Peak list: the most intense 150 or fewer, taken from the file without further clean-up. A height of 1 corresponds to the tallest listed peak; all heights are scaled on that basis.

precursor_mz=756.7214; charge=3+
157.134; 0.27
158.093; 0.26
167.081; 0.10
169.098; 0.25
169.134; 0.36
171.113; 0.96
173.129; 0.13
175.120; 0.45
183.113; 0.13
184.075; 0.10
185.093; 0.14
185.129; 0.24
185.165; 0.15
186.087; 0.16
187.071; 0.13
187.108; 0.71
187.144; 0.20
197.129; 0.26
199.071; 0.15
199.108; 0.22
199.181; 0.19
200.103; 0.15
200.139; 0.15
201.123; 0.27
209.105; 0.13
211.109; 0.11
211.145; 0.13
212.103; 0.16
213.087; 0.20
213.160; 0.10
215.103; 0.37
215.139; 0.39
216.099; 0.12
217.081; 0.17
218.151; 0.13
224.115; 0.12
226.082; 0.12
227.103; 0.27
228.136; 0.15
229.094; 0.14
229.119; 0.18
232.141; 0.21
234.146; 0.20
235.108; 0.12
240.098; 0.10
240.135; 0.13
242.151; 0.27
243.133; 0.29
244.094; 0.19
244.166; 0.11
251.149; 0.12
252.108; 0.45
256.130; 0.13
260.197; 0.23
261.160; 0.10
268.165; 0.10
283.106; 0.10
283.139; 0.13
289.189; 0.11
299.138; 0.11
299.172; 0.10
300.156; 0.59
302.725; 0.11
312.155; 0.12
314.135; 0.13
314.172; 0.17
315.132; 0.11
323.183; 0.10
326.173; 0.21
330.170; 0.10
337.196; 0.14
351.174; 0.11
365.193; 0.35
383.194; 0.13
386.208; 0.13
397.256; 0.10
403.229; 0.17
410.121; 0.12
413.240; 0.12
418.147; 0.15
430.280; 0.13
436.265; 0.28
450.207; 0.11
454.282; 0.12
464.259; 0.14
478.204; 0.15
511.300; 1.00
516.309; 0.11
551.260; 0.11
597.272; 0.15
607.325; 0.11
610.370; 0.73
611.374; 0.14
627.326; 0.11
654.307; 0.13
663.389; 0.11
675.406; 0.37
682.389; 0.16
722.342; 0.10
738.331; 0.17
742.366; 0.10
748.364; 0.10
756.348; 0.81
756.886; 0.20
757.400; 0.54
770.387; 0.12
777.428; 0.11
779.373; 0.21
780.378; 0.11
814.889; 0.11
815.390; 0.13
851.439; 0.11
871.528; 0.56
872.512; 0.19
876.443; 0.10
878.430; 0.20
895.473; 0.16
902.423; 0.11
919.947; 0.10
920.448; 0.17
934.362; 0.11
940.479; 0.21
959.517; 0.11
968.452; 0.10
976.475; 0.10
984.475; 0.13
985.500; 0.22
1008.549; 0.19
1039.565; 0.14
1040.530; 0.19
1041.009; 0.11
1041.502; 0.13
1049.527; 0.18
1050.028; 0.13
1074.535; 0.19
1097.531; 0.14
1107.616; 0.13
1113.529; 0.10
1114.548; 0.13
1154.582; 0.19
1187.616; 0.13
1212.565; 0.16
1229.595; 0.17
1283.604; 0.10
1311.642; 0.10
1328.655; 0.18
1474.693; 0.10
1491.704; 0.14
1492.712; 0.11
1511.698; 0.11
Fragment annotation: 260.20 = y2 +LK, 397.26 = y3 +H, 454.28 = y4 +G, 511.30 = y5 +G, 610.37 = y6 +V, 1114.55 = y10, 1229.60 = y11 +D, 1328.66 = y12 +V, 1491.70 = y13 +Y, 814.89 = y14^2 +H, 1049.53 = y18^2, 171.11 = b2 +AV, 300.16 = b3 +E, 413.24 = b4 +L, 777.43 = b7 +LNH, 940.48 = b8 +Y, 1039.57 = b9 +V, 1154.58 = b10 +D, 1511.70 = b13 +ENN, 436.27 = y4-H2O, 1097.53 = y10-NH3, 1212.57 = y11-NH3, 1311.64 = y12-NH3, 1474.69 = y13-NH3, 919.95 = y16-NH3^2, 976.48 = y17-NH3^2, 1040.53 = y18-H2O^2, 1041.01 = y18-NH3^2, 252.11 = int. GGH, 365.19 = int. LNH, 611.37 = y6 M+1, 815.39 = y14^2 M+1, 920.45 = y16-NH3^2 M+1, 1041.50 = y18-NH3^2 M+1, 1050.03 = y18^2 M+1, 1492.71 = y13 M+1
Best candidate: AVELLNHYVDENNFVGGHLK (high)
Mods: none | Molecular formula: C102H154N28O31 | Theoretical neutral mass: 2267.1335 Da | Intensity explained: 30% | Protein: COP9 signalosome complex subunit 3 (csn-3, Q9N425) | Precursor neutral mass: 2267.142 Da

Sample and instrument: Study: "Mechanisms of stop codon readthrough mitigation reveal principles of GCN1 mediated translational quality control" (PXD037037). Species listed for the study: Caenorhabditis elegans and Homo sapiens. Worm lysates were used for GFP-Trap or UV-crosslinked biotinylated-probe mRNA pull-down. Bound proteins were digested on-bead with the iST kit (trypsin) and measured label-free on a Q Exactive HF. Proteolysis was carried out with trypsin. Acquired on Q Exactive HF with HCD.